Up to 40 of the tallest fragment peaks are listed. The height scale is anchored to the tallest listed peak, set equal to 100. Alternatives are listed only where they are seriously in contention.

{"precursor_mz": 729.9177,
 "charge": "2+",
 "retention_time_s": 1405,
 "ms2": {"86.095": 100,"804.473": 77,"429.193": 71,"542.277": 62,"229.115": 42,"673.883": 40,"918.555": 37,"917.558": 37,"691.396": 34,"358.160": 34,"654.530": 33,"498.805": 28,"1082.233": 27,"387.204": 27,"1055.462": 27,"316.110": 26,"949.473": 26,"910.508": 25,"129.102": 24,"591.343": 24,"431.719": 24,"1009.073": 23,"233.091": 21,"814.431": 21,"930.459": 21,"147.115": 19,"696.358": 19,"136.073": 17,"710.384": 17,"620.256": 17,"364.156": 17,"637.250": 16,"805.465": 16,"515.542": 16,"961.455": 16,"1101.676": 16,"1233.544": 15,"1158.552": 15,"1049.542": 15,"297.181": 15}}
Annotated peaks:
* 691.396 = y(5)
* 804.473 = y(6)
* 917.558 = y(7)
* 1101.676 = y(9)
* 229.115 = b(2)
* 358.160 = b(3)
* 429.193 = b(4)
* 542.277 = b(5)
* 86.095 = imm(L/I)
* 918.555 = y(7) 13C
Putative IDs:
1. IDEAILITWTKR - almost certain
Modified residues: none; Calculated monoisotopic mass: 1457.8242 Da; Precursor mass error: -2.3 ppm; Taxon: Equus caballus; Observed mass: 1457.821 Da

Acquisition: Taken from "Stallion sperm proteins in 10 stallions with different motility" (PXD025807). Sample source (organism): Equus caballus. Conditions of this sample: material: spermatozoa; method: reversed-phase UHPLC, positive ESI, Q-TOF, auto MS/MS, label-free. Cleaved with trypsin. These are CID spectra.